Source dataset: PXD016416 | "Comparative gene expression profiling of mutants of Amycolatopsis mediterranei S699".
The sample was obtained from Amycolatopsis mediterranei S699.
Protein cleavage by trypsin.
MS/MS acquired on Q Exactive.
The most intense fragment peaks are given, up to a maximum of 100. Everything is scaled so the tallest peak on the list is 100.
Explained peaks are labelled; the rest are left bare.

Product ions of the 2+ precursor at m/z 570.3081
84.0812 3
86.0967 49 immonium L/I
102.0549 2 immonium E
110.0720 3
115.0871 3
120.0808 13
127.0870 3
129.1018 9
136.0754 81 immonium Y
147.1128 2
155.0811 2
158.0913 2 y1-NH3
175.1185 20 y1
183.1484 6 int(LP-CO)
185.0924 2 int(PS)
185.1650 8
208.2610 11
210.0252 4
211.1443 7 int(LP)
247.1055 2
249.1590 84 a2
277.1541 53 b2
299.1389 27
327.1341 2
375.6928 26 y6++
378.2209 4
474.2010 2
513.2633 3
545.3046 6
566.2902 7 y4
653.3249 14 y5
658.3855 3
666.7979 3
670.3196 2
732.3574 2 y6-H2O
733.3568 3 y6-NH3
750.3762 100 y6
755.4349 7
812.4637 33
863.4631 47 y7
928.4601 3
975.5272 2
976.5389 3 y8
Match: YILPSYVER - firm, 99%
Modifications: none; Elemental formula: C54H82N12O15; Calculated mass: 1138.6023 Da; Precursor error: -0.5 ppm; Cleavages seen: 6 of 8; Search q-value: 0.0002; Protein: ATP-dependent Clp protease proteolytic subunit (clpP, A0A9R0UC39); Species: Amycolatopsis mediterranei; Neutral mass: 1138.602 Da